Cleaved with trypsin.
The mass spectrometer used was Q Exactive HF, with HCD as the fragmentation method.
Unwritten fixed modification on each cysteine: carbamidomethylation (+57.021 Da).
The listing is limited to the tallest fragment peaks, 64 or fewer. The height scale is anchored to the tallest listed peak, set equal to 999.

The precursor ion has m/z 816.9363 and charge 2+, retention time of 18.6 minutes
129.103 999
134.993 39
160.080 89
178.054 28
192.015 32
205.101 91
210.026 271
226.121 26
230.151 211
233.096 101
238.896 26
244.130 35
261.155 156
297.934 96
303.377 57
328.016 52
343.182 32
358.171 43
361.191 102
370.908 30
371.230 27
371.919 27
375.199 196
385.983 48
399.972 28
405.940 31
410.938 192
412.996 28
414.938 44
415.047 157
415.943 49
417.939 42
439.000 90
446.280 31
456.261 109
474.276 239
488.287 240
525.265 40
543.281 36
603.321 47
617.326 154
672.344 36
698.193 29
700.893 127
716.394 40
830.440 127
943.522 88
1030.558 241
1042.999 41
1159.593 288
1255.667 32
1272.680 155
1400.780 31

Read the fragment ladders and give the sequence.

The precursor has m/z 816.9363 and charge 2+, which gives a neutral mass of 1631.858 Da.

Reading from the C-terminal end, the y series starts at water plus a proton (19.018):
y2 261.155: +242.137 = tentatively E + L/I, or K + N, order unknown
y3 375.199: +114.044 = N
y4 488.287: +113.088 = L/I
y5 617.326: +129.039 = E
y6 716.394: +99.068 = V
y7 830.440: +114.046 = N
y8 943.522: +113.082 = L/I
y9 1030.558: +87.036 = S
y10 1159.593: +129.035 = E
y11 1272.680: +113.087 = L/I
y12 1400.780: +128.100 = K
Delta (MH+ - last y): 232.09 = tentatively M + T, order unknown

b-ion series, N-terminus onward, starting at 1.007 (a proton):
b2 233.096: +232.089 = tentatively M + T, order unknown
b3 361.191: +128.095 = K
b4 474.276: +113.085 = L/I
b5 603.321: +129.045 = E

The steps fix (232.089 Da)KLESLNVELN(242.137 Da), where a mass stands for residues that they leave open. Mass does not tell L from I, so L stands for either.

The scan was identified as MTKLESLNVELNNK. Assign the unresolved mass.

The gap of 232.089 is MT, calculated 232.088.
The gap of 242.137 is NK, calculated 242.138.
Its calculated mass is 1631.855 Da, and the precursor gives 1631.858.

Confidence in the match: almost certain
Peak identities:
- y1-H2O, 129.103
- a2, 205.101
- internal TK, 230.151
- b2, 233.096
- y2-NH3, 244.130
- y2, 261.155
- b3-H2O, 343.182
- y3-NH3, 358.171
- b3, 361.191
- internal KLE, 371.230
- y3, 375.199
- a4, 446.280
- b4-H2O, 456.261
- b4, 474.276
- y4, 488.287
- b5, 603.321
- y5, 617.326
- b6-H2O, 672.344
- y12++, 700.893
- y6, 716.394
- y7, 830.440
- y8, 943.522
- y9, 1030.558
- y10, 1159.593
- y11-NH3, 1255.667
- y11, 1272.680
- y12, 1400.780